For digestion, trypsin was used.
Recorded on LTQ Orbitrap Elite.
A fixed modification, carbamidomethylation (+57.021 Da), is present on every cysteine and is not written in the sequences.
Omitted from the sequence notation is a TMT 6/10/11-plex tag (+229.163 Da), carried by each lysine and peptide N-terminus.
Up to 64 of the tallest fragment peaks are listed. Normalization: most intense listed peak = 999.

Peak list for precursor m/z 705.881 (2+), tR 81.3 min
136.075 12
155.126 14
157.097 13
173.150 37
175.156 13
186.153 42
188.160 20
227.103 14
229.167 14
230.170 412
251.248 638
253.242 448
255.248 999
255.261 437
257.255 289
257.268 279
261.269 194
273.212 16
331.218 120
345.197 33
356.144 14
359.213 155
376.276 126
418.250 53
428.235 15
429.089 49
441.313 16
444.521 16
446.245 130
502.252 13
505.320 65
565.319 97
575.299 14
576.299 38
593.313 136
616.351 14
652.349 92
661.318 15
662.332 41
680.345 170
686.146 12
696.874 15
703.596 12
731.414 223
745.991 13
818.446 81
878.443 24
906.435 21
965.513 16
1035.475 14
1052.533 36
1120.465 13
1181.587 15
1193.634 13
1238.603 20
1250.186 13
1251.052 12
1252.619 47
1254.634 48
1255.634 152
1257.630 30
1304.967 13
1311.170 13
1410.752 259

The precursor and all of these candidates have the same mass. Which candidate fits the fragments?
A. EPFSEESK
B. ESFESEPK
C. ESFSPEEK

C. Count of matched b and y ions: 4 for A, 8 for B and 11 for C.

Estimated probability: 0.99
Fragment assignments:
m/z 230.170: intact tag
m/z 331.218: a1
m/z 356.144: int PEE
m/z 359.213: b1
m/z 376.276: y1
m/z 418.250: a2
m/z 428.235: b2-H2O
m/z 446.245: b2
m/z 505.320: y2
m/z 565.319: a3
m/z 575.299: b3-H2O
m/z 593.313: b3
m/z 616.351: y3-H2O
m/z 652.349: a4
m/z 662.332: b4-H2O
m/z 680.345: b4
m/z 696.874: prec-H2O++
m/z 731.414: y4
m/z 818.446: y5
m/z 878.443: a6
m/z 906.435: b6
m/z 965.513: y6
m/z 1035.475: b7
m/z 1410.752: prec